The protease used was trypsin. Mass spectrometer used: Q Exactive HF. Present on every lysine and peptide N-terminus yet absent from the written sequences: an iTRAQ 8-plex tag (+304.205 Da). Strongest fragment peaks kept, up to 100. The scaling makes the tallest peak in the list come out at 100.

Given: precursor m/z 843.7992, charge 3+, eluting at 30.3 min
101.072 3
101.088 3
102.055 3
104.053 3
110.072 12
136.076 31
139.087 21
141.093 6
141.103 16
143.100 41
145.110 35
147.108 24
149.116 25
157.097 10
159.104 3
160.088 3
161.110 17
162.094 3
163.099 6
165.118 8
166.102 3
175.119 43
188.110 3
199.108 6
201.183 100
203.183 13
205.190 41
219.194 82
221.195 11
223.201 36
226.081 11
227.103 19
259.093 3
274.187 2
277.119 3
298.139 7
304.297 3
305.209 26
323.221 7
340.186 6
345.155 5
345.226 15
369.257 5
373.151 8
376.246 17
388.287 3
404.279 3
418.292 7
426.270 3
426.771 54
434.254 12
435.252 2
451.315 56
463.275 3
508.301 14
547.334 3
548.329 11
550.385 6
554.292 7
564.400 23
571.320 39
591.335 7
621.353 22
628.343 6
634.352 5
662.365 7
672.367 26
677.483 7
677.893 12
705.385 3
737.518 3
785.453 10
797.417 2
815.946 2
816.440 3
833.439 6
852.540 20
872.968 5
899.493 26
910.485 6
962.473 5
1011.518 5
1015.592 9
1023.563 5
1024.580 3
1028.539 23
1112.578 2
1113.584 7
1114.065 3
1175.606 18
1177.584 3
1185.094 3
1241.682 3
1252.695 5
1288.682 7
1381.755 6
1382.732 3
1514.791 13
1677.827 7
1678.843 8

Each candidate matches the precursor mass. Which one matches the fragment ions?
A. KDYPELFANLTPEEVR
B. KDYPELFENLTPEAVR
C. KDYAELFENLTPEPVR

KDYPELFENLTPEAVR, option B. Ion matches (b and y): 16 for A, 23 for B and 10 for C.

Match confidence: confident, 99%
Peak labels: imm(E) 102.055, imm(Y) 136.076, y1 175.119, y2 274.187, internal-PEA 298.139, internal-PEL 340.186, y3 345.226, b1++ 369.257, b2++ 426.771, b3++ 508.301, b4-NH3++ 548.329, y5-NH3 554.292, y5 571.320, b5++ 621.353, y6 672.367, b6++ 677.893, b1 737.518, y7 785.453, b8++ 815.946, b8++ isotope 816.440, b2 852.540, b9++ 872.968, y8 899.493, y9-NH3 1011.518, b3 1015.592, y9 1028.539, y10 1175.606, b5 1241.682, y11 1288.682, y13 1514.791, y14 1677.827, y14 isotope 1678.843